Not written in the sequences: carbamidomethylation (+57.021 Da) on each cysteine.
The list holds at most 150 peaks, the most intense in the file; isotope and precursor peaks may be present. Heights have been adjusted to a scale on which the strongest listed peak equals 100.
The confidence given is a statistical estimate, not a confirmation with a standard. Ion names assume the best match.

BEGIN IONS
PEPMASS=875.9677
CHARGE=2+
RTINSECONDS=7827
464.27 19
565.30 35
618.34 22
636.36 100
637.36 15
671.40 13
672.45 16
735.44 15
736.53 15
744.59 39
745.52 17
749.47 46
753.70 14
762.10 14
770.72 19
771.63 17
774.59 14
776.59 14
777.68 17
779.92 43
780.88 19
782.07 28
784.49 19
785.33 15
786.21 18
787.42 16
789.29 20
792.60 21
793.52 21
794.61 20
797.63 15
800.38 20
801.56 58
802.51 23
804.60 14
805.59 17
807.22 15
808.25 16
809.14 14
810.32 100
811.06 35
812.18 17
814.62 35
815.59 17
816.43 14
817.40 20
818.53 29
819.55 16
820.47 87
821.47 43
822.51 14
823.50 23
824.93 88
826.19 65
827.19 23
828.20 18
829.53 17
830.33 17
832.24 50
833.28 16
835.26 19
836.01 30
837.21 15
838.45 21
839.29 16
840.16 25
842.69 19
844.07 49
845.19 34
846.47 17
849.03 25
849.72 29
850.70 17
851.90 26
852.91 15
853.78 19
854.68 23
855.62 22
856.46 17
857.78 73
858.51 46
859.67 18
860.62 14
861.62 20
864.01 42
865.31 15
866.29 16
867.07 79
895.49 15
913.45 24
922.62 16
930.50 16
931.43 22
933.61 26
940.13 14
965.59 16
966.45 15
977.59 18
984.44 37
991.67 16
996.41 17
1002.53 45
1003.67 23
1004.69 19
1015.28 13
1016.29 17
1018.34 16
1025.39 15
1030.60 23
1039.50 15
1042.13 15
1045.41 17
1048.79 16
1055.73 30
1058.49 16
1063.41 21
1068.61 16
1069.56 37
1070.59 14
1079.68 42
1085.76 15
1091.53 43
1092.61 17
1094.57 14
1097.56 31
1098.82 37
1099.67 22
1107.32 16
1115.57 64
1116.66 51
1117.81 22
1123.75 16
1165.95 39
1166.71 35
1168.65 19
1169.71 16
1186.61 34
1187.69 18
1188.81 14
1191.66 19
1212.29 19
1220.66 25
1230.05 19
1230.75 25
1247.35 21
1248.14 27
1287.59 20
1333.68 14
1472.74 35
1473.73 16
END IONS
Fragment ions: 464.27: y4, 565.30: y5, 636.36: y6, 749.47: y7, 820.47: y8, 933.61: y9, 1091.53: y11, 1220.66: y12, 1333.68: y13, 931.43: b10, 1002.53: b11, 1115.57: b12, 1186.61: b13, 1287.59: b14, 1472.74: b16, 618.34: y6-H2O, 800.38: b9-H2O, 913.45: b10-H2O, 1097.56: b12-H2O, 1168.65: b13-H2O, 867.07: precursor-H2O^2, 637.36: y6+i, 821.47: y8+i, 1003.67: b11+i, 1092.61: y11+i, 1116.66: b12+i, 1169.71: b13-H2O+i, 1187.69: b13+i, 1473.73: b16+i
Sequences that fit:
1. STTGALESAIAIATGKM[Oxidation]L, probability 99%
Elemental formula: C74H131N19O27S; Calculated mass: 1749.9183 Da; Mass error: +1.5 ppm; Matched intensity: 26%; Taxon: Homo sapiens; Residues the ladder does not order: S1-A5, S8-A9, G15-K16, M17-L18

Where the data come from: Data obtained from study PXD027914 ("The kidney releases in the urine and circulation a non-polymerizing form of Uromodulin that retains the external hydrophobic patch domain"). Taxon: Homo sapiens. Peptides were generated by digestion with chymotrypsin. Precursor fragmentation: CID. Fragment m/z values are accurate only to about 0.5.